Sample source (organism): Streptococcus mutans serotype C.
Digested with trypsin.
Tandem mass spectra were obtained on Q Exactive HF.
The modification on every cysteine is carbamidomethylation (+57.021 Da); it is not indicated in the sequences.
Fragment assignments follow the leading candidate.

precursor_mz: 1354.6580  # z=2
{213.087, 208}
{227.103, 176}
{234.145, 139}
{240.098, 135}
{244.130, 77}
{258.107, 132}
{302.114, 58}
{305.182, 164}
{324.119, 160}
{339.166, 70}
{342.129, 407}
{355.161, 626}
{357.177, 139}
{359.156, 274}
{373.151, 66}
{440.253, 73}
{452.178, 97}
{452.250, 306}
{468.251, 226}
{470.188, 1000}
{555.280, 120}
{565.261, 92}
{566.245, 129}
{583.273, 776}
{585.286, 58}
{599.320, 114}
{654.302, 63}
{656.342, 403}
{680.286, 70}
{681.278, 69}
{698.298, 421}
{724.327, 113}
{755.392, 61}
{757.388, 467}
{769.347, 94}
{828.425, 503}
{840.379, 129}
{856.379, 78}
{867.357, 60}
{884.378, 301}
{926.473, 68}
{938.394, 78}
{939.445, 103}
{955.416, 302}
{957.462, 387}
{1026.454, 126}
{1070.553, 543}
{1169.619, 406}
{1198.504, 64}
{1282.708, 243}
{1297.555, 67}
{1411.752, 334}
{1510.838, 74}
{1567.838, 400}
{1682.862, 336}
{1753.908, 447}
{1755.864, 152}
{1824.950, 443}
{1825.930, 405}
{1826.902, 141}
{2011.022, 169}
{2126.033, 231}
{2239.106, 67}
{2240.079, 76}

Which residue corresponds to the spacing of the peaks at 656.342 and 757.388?
gap=101.046; residue=threonine (T); residue mass=101.048

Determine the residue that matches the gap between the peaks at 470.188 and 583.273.
The gap amounts to 113.085; the matching residue is leucine or isoleucine (L/I) at residue mass 113.084.

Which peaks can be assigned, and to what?
213.087 is b2, 227.103 is internal PE, 234.145 is y2, 240.098 is internal EQ-H2O, 258.107 is internal EQ, 302.114 is internal DW, 305.182 is y3, 324.119 is b3-H2O, 342.129 is b3, 355.161 is internal PEQ, 357.177 is internal QID, 359.156 is internal EATG, 373.151 is internal DWA, 452.178 is b4-H2O, 452.250 is y4, 470.188 is b4, 555.280 is a5, 565.261 is b5-H2O, 566.245 is b5-NH3, 583.273 is b5, 599.320 is y5, 656.342 is y6, 680.286 is b6-H2O, 681.278 is b6-NH3, 698.298 is b6, 757.388 is y7, 769.347 is internal PEQIDW, 828.425 is y8, 856.379 is a7, 867.357 is b7-NH3, 884.378 is b7, 938.394 is b8-NH3, 955.416 is b8, 957.462 is y9, 1026.454 is b9, 1070.553 is y10, 1169.619 is y11, 1198.504 is b11, 1282.708 is y12, 1411.752 is y13, 1567.838 is y15, 1682.862 is y16, 1753.908 is y17, 1824.950 is y18, 2011.022 is y19, 2126.033 is y20

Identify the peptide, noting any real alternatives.
DPEQIDWAADGVEIVLEATGFFASK
Assignment confidence: confident
Other candidates: none

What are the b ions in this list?
b2, b3, b4, b5, b6, b7, b8, b9 and b11.

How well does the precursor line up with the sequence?
The error is -0.1 ppm, given a calculated m/z of 1354.6581.

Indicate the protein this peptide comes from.
Glyceraldehyde-3-phosphate dehydrogenase (gapC, Q8DVV3), residues 79 to 103.